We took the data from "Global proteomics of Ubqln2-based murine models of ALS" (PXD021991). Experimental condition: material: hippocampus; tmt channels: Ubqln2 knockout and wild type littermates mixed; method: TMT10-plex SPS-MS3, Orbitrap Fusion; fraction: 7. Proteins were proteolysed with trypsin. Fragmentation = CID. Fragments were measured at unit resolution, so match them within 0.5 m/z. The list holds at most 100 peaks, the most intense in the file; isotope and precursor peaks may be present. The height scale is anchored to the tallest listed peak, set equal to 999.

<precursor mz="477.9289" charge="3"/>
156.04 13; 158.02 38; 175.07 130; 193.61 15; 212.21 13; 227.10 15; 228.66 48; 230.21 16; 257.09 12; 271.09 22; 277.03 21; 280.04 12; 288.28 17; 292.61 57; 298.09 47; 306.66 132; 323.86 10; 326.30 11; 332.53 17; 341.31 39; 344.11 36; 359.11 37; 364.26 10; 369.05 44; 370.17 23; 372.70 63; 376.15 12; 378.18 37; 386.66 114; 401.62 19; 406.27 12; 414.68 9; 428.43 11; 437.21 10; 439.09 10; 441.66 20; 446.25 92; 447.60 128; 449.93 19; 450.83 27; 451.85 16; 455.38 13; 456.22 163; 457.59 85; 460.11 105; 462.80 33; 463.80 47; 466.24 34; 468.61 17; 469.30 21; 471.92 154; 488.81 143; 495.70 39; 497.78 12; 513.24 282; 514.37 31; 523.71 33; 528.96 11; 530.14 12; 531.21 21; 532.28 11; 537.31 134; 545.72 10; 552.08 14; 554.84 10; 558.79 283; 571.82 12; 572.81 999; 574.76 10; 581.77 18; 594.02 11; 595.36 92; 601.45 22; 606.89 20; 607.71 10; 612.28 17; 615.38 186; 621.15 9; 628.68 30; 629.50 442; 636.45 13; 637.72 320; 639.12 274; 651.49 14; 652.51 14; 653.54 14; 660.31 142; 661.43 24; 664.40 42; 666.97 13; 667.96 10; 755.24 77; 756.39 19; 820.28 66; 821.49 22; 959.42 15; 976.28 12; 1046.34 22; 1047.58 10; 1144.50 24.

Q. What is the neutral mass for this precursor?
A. By the relation M = (m/z − 1.00728) × 3, M is 1430.765 Da.

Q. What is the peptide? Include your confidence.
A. (tmt)-RPEC(cam)FGPALR
Confidence: high, 99%

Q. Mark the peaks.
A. 158.02 = y1-NH3 | 175.07 = y1 | 228.66 = y4++ | 271.09 = y2-NH3 | 306.66 = b3++ | 359.11 = y3 | 386.66 = b4++ | 456.22 = y4 | 460.11 = b5++ | 471.92 = parent-H2O+++ | 488.81 = b6++ | 513.24 = y5 | 514.37 = y5 13C | 523.71 = y9++ | 537.31 = b7++ | 572.81 = b8++ | 595.36 = b3-NH3 | 629.50 = b9++ | 660.31 = y6 | 661.43 = y6 13C | 755.24 = b4-NH3 | 756.39 = b4-NH3 13C | 820.28 = y7 | 1046.34 = y9 | 1144.50 = b8